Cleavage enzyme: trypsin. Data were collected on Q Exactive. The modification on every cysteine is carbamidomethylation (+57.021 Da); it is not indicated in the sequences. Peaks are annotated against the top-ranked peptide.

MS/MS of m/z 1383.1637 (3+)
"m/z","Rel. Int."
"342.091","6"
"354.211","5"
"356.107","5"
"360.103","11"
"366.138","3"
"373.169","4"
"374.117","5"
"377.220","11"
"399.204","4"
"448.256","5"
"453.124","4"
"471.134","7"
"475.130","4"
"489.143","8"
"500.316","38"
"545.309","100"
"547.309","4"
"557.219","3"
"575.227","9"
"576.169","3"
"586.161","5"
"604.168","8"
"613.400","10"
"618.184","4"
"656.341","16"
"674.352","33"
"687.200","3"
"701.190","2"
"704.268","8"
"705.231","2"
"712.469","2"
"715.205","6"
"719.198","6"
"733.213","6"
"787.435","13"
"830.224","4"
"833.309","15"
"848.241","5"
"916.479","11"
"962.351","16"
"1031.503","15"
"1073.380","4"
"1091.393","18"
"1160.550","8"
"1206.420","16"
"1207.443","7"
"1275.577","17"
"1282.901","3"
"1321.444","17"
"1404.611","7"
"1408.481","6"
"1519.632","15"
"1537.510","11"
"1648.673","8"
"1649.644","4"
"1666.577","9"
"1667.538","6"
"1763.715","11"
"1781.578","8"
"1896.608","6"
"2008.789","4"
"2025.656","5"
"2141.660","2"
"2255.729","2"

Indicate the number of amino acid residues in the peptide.
The peptide is 35 residues long.

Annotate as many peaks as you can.
377.220  y3
448.256  y4
545.309  y5
674.352  y6
787.435  y7
916.479  y8
1031.503  y9
1160.550  y10
1275.577  y11
1404.611  y12
1519.632  y13
1648.673  y14
1763.715  y15
373.169  b3
575.227  b5
704.268  b6
833.309  b7
962.351  b8
1091.393  b9
1206.420  b10
1321.444  b11
1408.481  b12
1537.510  b13
1666.577  b14
1781.578  b15
1896.608  b16
2025.656  b17
2255.729  b19
656.341  y6-H2O
557.219  b5-H2O
1073.380  b9-H2O
342.091  int(EDD-H2O)
356.107  int(DEE-H2O)
360.103  int(EDD)
374.117  int(DEE)
399.204  int(PAVM)
475.130  int(DDED)
489.143  int(EEDD)

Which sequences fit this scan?
KEDSDEEEEDDSEEDDEDDEDEDEDEDEIEPAVMK 99%

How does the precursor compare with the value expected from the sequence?
Using the theoretical m/z of 1383.1629, one obtains an error of +0.5 ppm.

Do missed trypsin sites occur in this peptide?
The missed-cleavage count is 1, with no cut after K1.

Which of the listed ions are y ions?
y3, y4, y5, y6, y7, y8, y9, y10, y11, y12, y13, y14 and y15.